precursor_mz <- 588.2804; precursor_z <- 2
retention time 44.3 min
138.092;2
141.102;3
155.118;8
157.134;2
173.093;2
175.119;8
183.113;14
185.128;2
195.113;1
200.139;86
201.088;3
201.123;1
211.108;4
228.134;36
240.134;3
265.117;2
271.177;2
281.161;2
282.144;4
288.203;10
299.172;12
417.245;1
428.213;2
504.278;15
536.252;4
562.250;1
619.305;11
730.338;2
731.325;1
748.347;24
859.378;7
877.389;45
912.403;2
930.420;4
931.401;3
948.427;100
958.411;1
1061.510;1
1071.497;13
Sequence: NLAEEDSEIR
Confidence in the match: confident, 99%
Lower-ranked matches: none
Modifications: none; Monoisotopic mass: 1174.5466 Da; Intensity explained: 88%; Backbone bonds with an ion: 9 of 9; Organism: Ramazzottius varieornatus; Neutral mass: 1174.546 Da
Interpreted peaks:
138.092;2 (n/a)
141.102;3 (n/a)
155.118;8 (n/a)
157.134;2 (int LA-CO)
173.093;2 (int AE-CO)
175.119;8 (y_1)
183.113;14 (n/a)
185.128;2 (int LA)
195.113;1 (n/a)
200.139;86 (a_2)
201.088;3 (int AE)
201.123;1 (n/a)
211.108;4 (b_2-NH3)
228.134;36 (b_2)
240.134;3 (n/a)
265.117;2 (n/a)
271.177;2 (a_3)
281.161;2 (b_3-H2O)
282.144;4 (b_3-NH3)
288.203;10 (y_2)
299.172;12 (b_3)
417.245;1 (y_3)
428.213;2 (b_4)
504.278;15 (y_4)
536.252;4 (n/a)
562.250;1 (n/a)
619.305;11 (y_5)
730.338;2 (y_6-H2O)
731.325;1 (y_6-NH3)
748.347;24 (y_6)
859.378;7 (y_7-H2O)
877.389;45 (y_7)
912.403;2 (n/a)
930.420;4 (y_8-H2O)
931.401;3 (y_8-NH3)
948.427;100 (y_8)
958.411;1 (n/a)
1061.510;1 (y_9)
1071.497;13 (n/a)

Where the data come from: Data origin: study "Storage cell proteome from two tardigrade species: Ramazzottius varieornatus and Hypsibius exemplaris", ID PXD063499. Species in the dataset: Ramazzottius varieornatus and Hypsibius exemplaris. The sample: material: storage cells; treatment: starved 48 h. Digestion of the proteins employed trypsin. Run on Orbitrap Exploris 480, fragmented with HCD.